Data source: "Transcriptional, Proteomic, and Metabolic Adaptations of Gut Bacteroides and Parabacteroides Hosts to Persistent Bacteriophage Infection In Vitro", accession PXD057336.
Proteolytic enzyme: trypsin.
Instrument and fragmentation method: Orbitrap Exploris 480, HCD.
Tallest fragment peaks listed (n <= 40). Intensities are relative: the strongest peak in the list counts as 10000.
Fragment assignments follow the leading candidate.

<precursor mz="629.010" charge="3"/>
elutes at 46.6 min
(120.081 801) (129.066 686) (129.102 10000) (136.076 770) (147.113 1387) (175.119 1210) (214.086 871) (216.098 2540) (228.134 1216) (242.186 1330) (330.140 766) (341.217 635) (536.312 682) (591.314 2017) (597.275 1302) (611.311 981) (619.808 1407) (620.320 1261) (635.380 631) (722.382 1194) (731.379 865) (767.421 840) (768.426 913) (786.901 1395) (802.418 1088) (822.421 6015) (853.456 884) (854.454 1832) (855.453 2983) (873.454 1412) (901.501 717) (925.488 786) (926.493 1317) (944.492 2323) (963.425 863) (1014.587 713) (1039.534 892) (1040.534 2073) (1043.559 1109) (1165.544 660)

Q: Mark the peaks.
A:
y1	175.119
b2	242.186
y17^3	591.314
y14^2	722.382
y6	731.379
y15^2	786.901
y7	802.418
y16^2	822.421
y8	873.454
y9	944.492
y10	1043.559

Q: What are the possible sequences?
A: LKAESEALVAAANKEQGR (confident, 99%)